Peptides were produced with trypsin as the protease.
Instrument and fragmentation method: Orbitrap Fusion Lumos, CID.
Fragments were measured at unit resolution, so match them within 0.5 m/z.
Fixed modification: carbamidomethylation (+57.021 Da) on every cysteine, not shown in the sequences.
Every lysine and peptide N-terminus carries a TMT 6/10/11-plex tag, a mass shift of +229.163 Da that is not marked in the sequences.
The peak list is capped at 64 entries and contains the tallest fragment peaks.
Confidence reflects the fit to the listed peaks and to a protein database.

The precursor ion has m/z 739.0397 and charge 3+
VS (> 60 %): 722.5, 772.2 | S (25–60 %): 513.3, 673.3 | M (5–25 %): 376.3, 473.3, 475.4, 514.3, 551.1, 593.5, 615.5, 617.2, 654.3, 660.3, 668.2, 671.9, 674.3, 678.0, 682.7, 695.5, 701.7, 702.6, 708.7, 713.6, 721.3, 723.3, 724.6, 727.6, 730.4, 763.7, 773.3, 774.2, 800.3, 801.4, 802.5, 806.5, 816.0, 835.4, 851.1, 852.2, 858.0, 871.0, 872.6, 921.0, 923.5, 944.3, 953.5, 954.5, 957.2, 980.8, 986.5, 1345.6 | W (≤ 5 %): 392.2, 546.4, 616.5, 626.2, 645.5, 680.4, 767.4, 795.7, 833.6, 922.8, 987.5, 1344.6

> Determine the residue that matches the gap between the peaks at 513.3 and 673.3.
Observed 160.0, residue mass 160.0, matched to cysteine (C) with carbamidomethylation.

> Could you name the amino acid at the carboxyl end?
It is arginine (R).

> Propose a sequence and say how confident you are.
SYLSSWFEDVVCPIQR (prob. 0.99)

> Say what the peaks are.
y4 (513.3), y5 +C (673.3), y8 +DVV (986.5), b3 +SYL (593.5), b4 +S (680.4), b5 +S (767.4), b6 +W (953.5), b8++ +FE (615.5), b9 +D (1344.6), b10++ +V (722.5), b12++ +VC (852.2), b10-H2O++ (713.6), y6 or b11++ (772.2), y4 isotope (514.3), y5 isotope (674.3), b6 isotope (954.5), y8 isotope (987.5)

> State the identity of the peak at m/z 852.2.
m/z 852.2 is due to b12++, that is, the first 12 residues (SYLSSWFEDVVC), charge 2+.

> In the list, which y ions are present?
y4, y5 and y8.